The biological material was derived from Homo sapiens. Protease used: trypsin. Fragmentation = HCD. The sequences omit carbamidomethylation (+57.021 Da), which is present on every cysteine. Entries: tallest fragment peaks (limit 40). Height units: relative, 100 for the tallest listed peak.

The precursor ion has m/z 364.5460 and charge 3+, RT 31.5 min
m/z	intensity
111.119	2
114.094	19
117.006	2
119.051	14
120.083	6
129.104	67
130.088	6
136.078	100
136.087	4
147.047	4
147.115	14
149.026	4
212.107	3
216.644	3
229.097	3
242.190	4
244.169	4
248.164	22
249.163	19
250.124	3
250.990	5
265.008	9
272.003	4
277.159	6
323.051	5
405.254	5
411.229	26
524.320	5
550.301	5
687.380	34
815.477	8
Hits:
#1 YLKYLYTK, probability 99%
Elemental formula: C55H82N10O13
Intensity explained: 77%
Protein: tRNA methyltransferase 10 homolog C (TRMT10C, Q7L0Y3)
Taxon: Homo sapiens
Observed mass: 1090.616 Da
Fragment annotation: 129.104 is y1-H2O, 130.088 is y1-NH3, 136.078 is imm Y, 147.115 is y1, 242.190 is int LK, 248.164 is y2, 249.163 is a2, 277.159 is b2, 405.254 is b3, 411.229 is y3, 524.320 is y4, 687.380 is y5, 815.477 is y6